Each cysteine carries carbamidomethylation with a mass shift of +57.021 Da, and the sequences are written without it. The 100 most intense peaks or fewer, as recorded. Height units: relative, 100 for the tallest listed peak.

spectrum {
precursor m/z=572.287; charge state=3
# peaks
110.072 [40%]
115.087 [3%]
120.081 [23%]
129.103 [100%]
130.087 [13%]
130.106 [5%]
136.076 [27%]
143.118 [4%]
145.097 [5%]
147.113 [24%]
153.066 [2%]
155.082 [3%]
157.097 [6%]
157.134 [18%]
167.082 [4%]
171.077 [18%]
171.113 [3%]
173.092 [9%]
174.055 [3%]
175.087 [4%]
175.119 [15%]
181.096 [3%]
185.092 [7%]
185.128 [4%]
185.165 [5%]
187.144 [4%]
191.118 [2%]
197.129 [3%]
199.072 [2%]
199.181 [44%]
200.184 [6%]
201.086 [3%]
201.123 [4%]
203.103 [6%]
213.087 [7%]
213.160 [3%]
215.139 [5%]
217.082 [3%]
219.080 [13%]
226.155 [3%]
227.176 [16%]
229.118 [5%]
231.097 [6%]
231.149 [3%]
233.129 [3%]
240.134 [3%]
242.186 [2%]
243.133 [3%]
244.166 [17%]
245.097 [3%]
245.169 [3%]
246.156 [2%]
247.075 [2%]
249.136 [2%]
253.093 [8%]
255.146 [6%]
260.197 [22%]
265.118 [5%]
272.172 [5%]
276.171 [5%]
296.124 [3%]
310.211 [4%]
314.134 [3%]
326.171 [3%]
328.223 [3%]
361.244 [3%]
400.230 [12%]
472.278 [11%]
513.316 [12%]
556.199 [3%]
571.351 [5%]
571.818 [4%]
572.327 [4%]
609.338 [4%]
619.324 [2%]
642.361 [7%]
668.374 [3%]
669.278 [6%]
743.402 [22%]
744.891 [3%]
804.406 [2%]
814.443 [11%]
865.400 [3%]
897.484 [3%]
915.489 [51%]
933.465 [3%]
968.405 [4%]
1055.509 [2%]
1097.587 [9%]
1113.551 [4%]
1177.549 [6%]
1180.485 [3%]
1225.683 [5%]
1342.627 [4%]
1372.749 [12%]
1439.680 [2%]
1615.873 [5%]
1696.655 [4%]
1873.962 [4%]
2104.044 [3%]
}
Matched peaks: y1 +K (147.113), y2 +I (260.197), y4 +PD (472.278), y5 +H (609.338), y8 +DW(+31.99)L (1055.509), y11 +SEA (1342.627), y12 +P (1439.680), b2 +FK (276.171), y1-H2O (129.103), y1-NH3 (130.087), y2-H2O (242.186), imm H (110.072), imm F (120.081), y1-H2O M+1 (130.106)
Rank 1: FKPSEADW(+31.99)LHPDIK (moderate)
Observed mass: 1713.839 Da

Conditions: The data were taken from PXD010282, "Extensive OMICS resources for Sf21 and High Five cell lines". The study covers Spodoptera frugiperda and Trichoplusia ni. The sample: strain: Sf21; material: cells; extract: tryptic peptides, high pH reversed-phase prefractionated; method: MaxQuant Andromeda peak list, HCD FTMS. enzyme=trypsin. Fragment m/z values are singly charged equivalents where a charge could be assigned, and as recorded otherwise.